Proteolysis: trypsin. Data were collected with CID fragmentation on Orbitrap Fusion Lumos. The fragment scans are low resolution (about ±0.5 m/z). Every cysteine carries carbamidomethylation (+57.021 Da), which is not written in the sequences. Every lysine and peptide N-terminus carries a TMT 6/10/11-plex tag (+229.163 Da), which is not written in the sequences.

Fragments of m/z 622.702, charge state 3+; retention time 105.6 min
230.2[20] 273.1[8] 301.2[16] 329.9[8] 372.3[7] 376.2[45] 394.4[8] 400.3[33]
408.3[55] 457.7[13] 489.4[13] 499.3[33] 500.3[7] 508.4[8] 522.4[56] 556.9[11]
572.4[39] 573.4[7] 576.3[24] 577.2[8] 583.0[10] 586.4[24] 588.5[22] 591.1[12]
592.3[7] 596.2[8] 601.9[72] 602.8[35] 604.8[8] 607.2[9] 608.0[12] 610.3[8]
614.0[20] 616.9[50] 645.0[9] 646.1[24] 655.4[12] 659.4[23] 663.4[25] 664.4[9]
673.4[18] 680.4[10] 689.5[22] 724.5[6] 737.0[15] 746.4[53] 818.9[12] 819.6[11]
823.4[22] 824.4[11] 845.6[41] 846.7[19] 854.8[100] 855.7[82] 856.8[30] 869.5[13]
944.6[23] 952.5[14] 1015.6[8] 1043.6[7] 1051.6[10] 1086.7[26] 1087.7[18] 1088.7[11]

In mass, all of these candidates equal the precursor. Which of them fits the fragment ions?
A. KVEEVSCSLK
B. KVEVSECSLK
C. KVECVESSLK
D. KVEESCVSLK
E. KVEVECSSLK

E
The b and y ions that match come to 13 for A, 11 for B, 11 for C, 11 for D and 16 for E.

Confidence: 99%
Identified fragments: 376.2 (y1) | 408.3 (b3²⁺) | 457.7 (b4²⁺) | 489.4 (y2) | 522.4 (b5²⁺) | 576.3 (y3) | 577.2 (y3 isotope) | 591.1 (y8²⁺) | 616.9 (prec-H2O³⁺) | 646.1 (b7²⁺) | 663.4 (y4) | 664.4 (y4 isotope) | 680.4 (b8-H2O²⁺) | 689.5 (b8²⁺) | 737.0 (b9-H2O²⁺) | 746.4 (b9²⁺) | 823.4 (y5) | 824.4 (y5 isotope) | 952.5 (y6) | 1043.6 (b5) | 1051.6 (y7)